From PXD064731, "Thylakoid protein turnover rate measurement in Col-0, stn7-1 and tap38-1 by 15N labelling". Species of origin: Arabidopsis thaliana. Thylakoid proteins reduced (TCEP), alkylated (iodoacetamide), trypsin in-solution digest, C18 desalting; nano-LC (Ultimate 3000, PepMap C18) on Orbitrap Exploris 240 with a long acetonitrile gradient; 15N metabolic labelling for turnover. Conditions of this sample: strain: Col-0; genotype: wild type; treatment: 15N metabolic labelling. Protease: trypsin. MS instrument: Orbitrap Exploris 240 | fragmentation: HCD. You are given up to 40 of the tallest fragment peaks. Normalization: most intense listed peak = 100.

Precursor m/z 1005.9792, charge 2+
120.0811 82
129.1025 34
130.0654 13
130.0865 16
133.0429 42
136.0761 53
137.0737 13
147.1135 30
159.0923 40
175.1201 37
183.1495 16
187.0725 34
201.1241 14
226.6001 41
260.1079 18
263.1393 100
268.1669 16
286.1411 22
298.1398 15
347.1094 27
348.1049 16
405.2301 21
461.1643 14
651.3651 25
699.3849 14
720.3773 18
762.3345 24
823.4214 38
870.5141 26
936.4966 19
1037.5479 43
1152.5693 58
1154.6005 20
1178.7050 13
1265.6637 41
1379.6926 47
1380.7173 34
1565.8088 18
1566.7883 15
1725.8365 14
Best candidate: GEVC(cam)WNLDTLGDFVVMR
Estimated probability: 99%
Modified residues: carbamidomethylation on C4
Formula: C88H135N23O27S2
Calculated mass: 2009.9339 Da
Precursor error: +4.9 ppm
Share of listed intensity explained: 52%
Cleavages seen: 12 of 16
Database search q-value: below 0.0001
Observed mass: 2009.944 Da
Annotation:
175.1201,y1
405.2301,y3
651.3651,y5
823.4214,y7
936.4966,y8
1037.5479,y9
1152.5693,y10
1265.6637,y11
1379.6926,y12
1565.8088,y13
1725.8365,y14
187.0725,b2
286.1411,b3
260.1079,internal VC(cam)
461.1643,internal C(cam)WN
120.0811,F immonium
133.0429,C(cam) immonium
159.0923,W immonium